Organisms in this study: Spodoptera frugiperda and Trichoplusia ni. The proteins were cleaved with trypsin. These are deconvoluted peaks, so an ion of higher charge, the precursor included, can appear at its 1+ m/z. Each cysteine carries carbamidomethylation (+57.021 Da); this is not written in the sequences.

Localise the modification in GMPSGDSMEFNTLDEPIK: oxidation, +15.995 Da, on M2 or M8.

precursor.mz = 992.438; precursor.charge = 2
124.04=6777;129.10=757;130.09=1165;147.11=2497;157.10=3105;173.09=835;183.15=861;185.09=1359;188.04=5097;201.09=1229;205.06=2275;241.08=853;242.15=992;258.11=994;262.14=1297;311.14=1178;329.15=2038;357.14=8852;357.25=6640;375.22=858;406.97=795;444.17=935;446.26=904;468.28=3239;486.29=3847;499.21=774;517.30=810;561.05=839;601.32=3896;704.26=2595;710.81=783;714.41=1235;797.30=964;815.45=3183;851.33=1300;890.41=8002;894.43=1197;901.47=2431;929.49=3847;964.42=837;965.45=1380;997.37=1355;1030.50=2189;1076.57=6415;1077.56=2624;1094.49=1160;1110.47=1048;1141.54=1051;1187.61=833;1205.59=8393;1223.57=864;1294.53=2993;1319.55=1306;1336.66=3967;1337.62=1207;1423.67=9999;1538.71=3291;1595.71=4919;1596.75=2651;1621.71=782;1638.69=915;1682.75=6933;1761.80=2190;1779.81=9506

For y16^2 at 890.41, y12 at 1423.67 and y16 at 1779.81, M2 gives a match and placement on M8 gives none. The modified site is M2, giving GM(ox)PSGDSMEFNTLDEPIK.

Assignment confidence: firm, 99%
Labelled peaks:
1423.67 → y12
1779.81 → y16
357.14 → int. PSGD
1205.59 → y10
890.41 → y16^2
1682.75 → y15
357.25 → y3
1076.57 → y9
1595.71 → y14
1336.66 → y11
601.32 → y5
486.29 → y4
929.49 → y8
1538.71 → y13
468.28 → y4-18
815.45 → y7
157.10 → int. PS-28
147.11 → y1
205.06 → b2
1761.80 → y16-18
185.09 → int. PS
1319.55 → b13-64
714.41 → y6
130.09 → y1-17
444.17 → int. PSGDS
1187.61 → y10-18
129.10 → y1-18